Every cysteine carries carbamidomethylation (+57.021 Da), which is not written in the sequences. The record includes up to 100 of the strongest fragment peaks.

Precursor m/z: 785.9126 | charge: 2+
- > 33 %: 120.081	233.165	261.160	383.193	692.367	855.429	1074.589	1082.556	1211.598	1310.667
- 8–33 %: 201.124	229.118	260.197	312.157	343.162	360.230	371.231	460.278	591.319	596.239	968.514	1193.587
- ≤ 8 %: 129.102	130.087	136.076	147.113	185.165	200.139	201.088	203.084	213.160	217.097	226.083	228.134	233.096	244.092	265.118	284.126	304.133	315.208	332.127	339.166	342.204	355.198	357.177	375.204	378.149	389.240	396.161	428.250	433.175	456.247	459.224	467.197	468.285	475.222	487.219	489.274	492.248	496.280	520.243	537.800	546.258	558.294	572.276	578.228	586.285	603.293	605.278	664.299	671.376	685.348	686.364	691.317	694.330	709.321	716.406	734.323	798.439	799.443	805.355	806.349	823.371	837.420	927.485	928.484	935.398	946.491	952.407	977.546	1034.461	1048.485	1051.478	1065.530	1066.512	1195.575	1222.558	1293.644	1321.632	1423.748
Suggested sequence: FLVENIYTMAELK (0.99)
PTMs: none; Elemental formula: C73H115N15O21S; Matched intensity: 78%; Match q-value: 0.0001; Source protein: Ribosome biogenesis protein BRX1 homolog (LOC113495473, A0A7E5VP27); Location: 130-142; Neutral mass: 1569.811 Da; Residues the ladder does not order: none
Fragment annotation:
120.08  immonium F
129.10  y1-H2O
130.09  y1-NH3
136.08  immonium Y
147.11  y1
185.17  int LV-CO
200.14  int NI-CO
201.09  int AE
201.12  int VE-CO
203.08  int MA
213.16  int LV
226.08  int EN-H2O
228.13  int NI
229.12  int VE
233.10  int TM
233.17  a2
244.09  int EN
260.20  y2
261.16  b2
265.12  int YT
304.13  int TMA
332.13  int MAE
339.17  int ENI-H2O
342.20  int LVE
343.16  int VEN
357.18  int ENI
360.23  b3
371.23  y3-H2O
378.15  int YTM-H2O
389.24  y3
396.16  int YTM
433.18  int TMAE
456.25  int LVEN
460.28  y4
467.20  int YTMA
489.27  b4
492.25  int NIYT
520.24  int ENIY
586.29  b5-NH3
591.32  y5
692.37  y6
837.42  y7-H2O
855.43  y7
968.51  y8
1065.53  y9-NH3
1082.56  y9
1193.59  y10-H2O
1211.60  y10
1310.67  y11
1423.75  y12

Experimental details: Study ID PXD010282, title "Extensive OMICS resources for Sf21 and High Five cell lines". The study covers Spodoptera frugiperda and Trichoplusia ni. The sample: strain: High Five; material: cells; extract: tryptic peptides, high pH reversed-phase prefractionated; method: MaxQuant Andromeda peak list, HCD FTMS. Digestion: trypsin. Fragment peaks have been charge-reduced to 1+ wherever their charge could be determined.